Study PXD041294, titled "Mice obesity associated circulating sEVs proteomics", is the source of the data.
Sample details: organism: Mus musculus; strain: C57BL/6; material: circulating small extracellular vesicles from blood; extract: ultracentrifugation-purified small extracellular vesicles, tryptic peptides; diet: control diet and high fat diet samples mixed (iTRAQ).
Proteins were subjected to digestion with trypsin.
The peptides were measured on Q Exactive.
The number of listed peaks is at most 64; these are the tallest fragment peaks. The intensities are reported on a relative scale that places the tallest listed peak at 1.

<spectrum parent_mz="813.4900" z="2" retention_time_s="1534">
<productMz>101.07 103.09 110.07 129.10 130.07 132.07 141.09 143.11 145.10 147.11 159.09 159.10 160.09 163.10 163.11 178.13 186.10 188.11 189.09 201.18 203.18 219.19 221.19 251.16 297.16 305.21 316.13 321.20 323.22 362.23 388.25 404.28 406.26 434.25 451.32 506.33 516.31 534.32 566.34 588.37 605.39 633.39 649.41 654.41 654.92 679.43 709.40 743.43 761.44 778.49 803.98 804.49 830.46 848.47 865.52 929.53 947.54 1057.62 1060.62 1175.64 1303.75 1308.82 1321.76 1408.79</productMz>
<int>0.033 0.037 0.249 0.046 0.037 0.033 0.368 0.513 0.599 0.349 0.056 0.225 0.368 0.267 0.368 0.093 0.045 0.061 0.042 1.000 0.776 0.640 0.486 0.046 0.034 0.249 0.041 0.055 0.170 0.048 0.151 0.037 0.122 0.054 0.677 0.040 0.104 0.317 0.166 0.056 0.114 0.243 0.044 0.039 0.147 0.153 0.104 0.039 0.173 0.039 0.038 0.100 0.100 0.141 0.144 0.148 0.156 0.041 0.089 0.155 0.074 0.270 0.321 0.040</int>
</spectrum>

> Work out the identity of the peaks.
451.32 (y1); 566.34 (y2); 679.43 (y3); 778.49 (y4); 865.52 (y5); 406.26 (b1); 534.32 (b2); 633.39 (b3); 761.44 (b4); 848.47 (b5); 947.54 (b6); 1060.62 (b7); 1175.64 (b8); 516.31 (b2-H2O); 743.43 (b4-H2O); 830.46 (b5-H2O); 929.53 (b6-H2O); 506.33 (a2); 605.39 (a3); 804.49 (parent-H2O++); 101.07 (Imm-Q); 305.21 (whole tag)

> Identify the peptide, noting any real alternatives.
[iTRAQ8plex]-TQVQSVIDK[iTRAQ8plex]
P(correct): 99%

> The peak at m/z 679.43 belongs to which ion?
m/z 679.43 is due to y3, that is, the last 3 residues (IDK), charge 1+.